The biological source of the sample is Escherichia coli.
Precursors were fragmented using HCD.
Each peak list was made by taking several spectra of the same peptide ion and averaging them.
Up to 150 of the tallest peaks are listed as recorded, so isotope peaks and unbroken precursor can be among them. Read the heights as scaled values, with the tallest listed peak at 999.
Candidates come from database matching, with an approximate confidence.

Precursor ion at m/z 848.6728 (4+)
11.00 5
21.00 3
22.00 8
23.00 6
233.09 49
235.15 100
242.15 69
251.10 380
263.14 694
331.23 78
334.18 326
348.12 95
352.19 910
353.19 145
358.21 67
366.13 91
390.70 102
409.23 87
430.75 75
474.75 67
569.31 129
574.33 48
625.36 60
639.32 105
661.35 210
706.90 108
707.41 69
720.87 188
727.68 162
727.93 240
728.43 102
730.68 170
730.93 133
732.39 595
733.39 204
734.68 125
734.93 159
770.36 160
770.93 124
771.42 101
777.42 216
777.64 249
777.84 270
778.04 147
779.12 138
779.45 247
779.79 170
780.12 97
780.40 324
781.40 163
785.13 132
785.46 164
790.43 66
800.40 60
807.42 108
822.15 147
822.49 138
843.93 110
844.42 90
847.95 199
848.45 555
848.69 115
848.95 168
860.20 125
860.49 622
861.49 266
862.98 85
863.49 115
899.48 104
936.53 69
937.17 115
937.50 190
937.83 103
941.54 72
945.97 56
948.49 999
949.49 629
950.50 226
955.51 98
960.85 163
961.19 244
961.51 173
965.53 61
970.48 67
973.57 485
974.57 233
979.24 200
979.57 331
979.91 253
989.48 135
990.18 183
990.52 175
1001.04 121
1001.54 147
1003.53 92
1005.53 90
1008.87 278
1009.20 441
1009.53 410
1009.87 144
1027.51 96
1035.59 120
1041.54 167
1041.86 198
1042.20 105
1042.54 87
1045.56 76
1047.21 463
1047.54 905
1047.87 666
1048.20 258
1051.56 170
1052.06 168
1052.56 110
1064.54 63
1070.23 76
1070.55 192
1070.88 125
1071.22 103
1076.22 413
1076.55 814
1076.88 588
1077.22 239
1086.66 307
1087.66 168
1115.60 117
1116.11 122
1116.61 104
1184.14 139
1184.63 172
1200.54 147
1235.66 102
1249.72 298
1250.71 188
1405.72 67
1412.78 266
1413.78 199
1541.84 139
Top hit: YSDGSAN[Deamidated]N[Deamidated]LTHKTFEAIQYYLLKASNELAK
Certainty: high, 99%
Modifications: deamidation on N7 and deamidation on N8; Formula: C152H231N37O51; Calculated monoisotopic mass: 3390.6620 Da; Matched intensity: 26%
Assignments: y3 (331.23), y5 (574.33), y6 (661.35), y7 (732.39), y8 (860.49), y8^2 (430.75), y9 (973.57), y10 (1086.66), y11 (1249.72), y11^2 (625.36), y12 (1412.78), y12^2 (706.90), y13^2 (770.93), y15^2 (862.98), y17^2 (1001.04), y18^2 (1051.56), y19^2 (1115.60), y20^2 (1184.14), y23^3 (899.48), b2 (251.10), b3 (366.13), b2-H2O (233.09), b3-H2O (348.12), p-NH3^4 (844.42), y12^2 M+1 (707.41), y7 M+1 (733.39), y13^2 M+1 (771.42), y8 M+1 (861.49), y15^2 M+1 (863.49), y9 M+1 (974.57), y17^2 M+1 (1001.54), y18^2 M+1 (1052.06), y18^2 M+2 (1052.56), y10 M+1 (1087.66), y19^2 M+1 (1116.11), y19^2 M+2 (1116.61), y20^2 M+1 (1184.63), y11 M+1 (1250.71), y12 M+1 (1413.78)